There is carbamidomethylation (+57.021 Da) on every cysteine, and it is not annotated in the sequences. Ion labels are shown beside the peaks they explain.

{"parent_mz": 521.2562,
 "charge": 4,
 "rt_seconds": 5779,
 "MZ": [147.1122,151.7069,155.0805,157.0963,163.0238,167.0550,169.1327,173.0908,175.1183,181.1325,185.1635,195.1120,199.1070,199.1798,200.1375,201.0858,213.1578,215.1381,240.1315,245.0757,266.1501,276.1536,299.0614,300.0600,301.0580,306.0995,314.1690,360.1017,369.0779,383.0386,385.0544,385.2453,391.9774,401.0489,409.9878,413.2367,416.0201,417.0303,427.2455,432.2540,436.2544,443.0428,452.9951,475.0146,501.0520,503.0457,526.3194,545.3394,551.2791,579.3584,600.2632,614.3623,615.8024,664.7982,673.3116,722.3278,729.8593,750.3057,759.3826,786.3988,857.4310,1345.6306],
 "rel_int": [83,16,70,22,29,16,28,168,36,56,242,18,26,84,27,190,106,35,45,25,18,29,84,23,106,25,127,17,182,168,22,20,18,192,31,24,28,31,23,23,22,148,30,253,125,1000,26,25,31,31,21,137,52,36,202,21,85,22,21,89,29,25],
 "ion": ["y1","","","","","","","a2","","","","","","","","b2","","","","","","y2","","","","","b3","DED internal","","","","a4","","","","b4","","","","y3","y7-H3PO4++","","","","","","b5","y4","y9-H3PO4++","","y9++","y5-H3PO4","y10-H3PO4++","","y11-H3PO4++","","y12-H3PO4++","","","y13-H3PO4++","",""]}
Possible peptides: {"AELVLIDEDDEKS(ph)LREK": "secure, 99%"}
Modified residues: phosphorylation on S13
Intensity explained: 28%
Bonds covered: 9 of 16
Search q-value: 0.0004
Neutral mass: 2080.996 Da
Order not fixed by the main ion series: A1-E2, I6-E8, D9-S13

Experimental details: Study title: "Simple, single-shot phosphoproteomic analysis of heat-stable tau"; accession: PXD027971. The study covers Macaca mulatta and Rattus norvegicus. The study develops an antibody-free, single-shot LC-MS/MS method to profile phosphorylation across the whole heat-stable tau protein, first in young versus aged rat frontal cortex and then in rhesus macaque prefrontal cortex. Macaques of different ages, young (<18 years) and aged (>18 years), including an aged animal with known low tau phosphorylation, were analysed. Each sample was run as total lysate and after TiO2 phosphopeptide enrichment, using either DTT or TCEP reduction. Sample details: material: dorsolateral prefrontal cortex; time: 7 years of age; age group: young; extract: heat-stable fraction, TiO2 phosphopeptide enrichment. Proteolysis: trypsin. The measurements were made on Q Exactive.